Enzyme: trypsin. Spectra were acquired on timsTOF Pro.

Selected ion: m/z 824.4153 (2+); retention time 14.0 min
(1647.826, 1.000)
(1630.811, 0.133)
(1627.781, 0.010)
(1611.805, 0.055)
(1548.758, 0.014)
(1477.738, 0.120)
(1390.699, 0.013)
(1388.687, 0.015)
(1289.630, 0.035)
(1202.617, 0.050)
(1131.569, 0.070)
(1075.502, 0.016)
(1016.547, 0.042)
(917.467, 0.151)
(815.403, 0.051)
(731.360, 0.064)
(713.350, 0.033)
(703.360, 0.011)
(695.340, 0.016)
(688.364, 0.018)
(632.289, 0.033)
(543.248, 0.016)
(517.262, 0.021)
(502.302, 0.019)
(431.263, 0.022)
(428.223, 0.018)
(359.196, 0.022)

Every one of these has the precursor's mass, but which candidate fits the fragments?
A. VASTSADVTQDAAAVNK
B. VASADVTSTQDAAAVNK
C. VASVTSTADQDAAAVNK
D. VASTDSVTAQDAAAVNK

A

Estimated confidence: 99%
Fragment assignments: prec = 1647.826; y9 = 917.467; y15 = 1477.738; y11 = 1131.569; b8 = 731.360; prec-H2O 2+ = 815.403; y12 = 1202.617; y10 = 1016.547; y13 = 1289.630; b7 = 632.289; b8-H2O = 713.350; b4 = 359.196; y4 = 431.263; b6 = 517.262; y5 = 502.302; y7 = 688.364; b11 = 1075.502; y16 = 1548.758; y14 = 1390.699